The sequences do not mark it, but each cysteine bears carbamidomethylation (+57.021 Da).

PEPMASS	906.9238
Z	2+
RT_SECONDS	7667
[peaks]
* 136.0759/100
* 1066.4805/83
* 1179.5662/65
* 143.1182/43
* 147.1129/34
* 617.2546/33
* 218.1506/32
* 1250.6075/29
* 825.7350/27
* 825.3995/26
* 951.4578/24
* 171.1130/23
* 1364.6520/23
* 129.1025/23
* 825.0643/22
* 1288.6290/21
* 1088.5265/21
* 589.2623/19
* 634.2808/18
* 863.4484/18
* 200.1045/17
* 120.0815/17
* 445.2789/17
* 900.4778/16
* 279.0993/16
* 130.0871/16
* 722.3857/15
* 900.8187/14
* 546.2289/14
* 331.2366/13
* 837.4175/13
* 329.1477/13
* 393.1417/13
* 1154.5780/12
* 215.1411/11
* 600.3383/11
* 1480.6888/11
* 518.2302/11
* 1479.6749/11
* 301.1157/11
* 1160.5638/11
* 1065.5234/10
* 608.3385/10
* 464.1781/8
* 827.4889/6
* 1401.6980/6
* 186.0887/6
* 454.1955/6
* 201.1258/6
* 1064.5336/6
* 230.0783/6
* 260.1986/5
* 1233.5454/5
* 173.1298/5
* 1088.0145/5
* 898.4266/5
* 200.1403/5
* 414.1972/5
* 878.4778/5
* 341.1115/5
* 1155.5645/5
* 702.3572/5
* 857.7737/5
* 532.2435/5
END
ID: GIYDNALDNDNYNLAK [0.99]
Mods: none; Formula: C78H117N21O29; Protein's organism: Homo sapiens; Observed mass: 1811.833 Da
What each peak is: 136.0759 Imm-Y; 1066.4805 y9; 1179.5662 y10; 143.1182 a2; 147.1129 y1; 617.2546 b6-NH3; 218.1506 y2; 1250.6075 y11; 951.4578 y8; 171.1130 b2; 1364.6520 y12; 129.1025 y1-H2O; 634.2808 b6; 445.2789 y4; 279.0993 internal-YD; 130.0871 y1-NH3; 722.3857 y6; 546.2289 b5-NH3; 331.2366 y3; 837.4175 y7; 393.1417 internal-YDN; 1480.6888 y13 13C; 1479.6749 y13; 301.1157 internal-DNA; 608.3385 y5; 464.1781 internal-YDNA; 186.0887 internal-NA; 201.1258 y2-NH3; 230.0783 internal-DN; 200.1403 y2-H2O; 414.1972 internal-DNAL

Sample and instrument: Sample origin: Homo sapiens. Experimental condition: method: Q Exactive, LC-MS/MS. Fragmentation technique: HCD.